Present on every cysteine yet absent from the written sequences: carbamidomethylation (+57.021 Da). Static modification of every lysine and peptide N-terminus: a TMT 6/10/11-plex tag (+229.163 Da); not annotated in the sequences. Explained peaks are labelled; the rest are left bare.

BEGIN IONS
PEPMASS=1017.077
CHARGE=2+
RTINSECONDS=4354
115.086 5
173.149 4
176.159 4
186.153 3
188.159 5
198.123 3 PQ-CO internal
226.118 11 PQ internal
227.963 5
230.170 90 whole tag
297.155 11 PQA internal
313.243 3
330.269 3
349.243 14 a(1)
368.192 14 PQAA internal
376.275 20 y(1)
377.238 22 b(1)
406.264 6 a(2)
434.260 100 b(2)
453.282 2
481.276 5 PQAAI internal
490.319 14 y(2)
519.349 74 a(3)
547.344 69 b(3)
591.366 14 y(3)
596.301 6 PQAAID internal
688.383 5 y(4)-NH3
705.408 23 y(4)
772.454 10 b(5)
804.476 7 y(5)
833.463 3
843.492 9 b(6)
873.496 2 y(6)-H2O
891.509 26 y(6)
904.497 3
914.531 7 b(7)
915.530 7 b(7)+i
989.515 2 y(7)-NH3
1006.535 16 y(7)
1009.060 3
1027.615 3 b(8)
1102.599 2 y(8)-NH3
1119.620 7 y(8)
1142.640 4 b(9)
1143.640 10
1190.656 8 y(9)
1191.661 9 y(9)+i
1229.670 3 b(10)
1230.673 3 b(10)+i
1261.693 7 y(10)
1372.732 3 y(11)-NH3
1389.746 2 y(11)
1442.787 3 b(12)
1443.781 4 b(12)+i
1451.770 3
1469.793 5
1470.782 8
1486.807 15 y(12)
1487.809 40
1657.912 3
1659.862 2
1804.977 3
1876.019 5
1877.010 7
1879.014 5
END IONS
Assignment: FGIPQAAIDSVNTNK, probability 99%
Modified residues: only the fixed ones
Share of listed intensity explained: 83%
Cleavages seen: 14 of 14
From protein: Probable isocitrate dehydrogenase [NAD] subunit alpha, mitochondrial (Idh3a, Q9VWH4)
Residues: 94-108
Measured neutral mass: 2032.139 Da

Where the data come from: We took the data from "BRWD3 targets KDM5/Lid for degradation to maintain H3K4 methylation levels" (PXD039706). Sample source (organism): Drosophila melanogaster. Experimental condition: material: embryos; time: 18-24 h after egg laying; extract: anti-HA immunoprecipitation; mixed conditions: BRWD3-HA IP and Oregon-R control IP, 3 replicates each. Protease: trypsin. The spectra come from Orbitrap Fusion, and fragmentation was by HCD.